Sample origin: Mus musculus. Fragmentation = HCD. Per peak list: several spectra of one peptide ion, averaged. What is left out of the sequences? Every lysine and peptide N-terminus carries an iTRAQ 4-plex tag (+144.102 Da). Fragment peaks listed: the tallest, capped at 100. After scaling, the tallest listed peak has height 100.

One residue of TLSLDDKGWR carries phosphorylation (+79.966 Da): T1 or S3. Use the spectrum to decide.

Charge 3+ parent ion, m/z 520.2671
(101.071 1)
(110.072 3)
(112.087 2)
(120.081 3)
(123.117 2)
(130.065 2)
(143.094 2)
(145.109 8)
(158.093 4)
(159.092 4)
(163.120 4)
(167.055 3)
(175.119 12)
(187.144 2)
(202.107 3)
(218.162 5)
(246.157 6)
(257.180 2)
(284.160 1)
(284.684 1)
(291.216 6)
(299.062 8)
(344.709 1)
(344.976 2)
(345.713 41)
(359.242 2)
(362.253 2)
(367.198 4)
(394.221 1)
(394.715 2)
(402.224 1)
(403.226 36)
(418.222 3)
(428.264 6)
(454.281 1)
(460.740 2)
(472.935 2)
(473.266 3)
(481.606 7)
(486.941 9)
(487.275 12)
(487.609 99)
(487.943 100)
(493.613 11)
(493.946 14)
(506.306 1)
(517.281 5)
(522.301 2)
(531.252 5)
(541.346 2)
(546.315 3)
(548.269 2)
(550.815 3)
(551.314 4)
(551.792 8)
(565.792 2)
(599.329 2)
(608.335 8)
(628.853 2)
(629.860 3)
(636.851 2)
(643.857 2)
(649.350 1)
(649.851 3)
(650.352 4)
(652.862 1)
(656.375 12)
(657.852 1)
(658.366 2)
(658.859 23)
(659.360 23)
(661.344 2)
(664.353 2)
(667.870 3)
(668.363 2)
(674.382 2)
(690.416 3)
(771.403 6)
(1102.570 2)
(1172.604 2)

Take b1 at 246.157 and b2 at 359.242: this evidence fits S3 and not T1. The modification is placed on S3, which gives TLS[Phospho]LDDKGWR.

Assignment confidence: confident
Ion assignments: 112.087 = imm(R-NH3), 145.109 = tag ion, 158.093 = y1-NH3, 159.092 = imm(W), 175.119 = y1, 218.162 = a1, 246.157 = b1, 345.713 = y4++, 359.242 = b2, 394.221 = y5-H2O++, 394.715 = y5-NH3++, 403.226 = y5++, 418.222 = y3, 428.264 = b3-H3PO4, 460.740 = y6++, 487.609 = p-H3PO4+++, 487.943 = p-H3PO4+++ M+1, 517.281 = y7++, 522.301 = b7-H3PO4++, 541.346 = b4-H3PO4, 550.815 = b8-H3PO4++, 551.314 = b8-H3PO4++ M+1, 551.792 = y8-H3PO4++, 608.335 = y9-H3PO4++, 643.857 = b9-H3PO4++, 656.375 = b5-H3PO4, 690.416 = y4, 771.403 = b6-H3PO4, 1102.570 = y8-H3PO4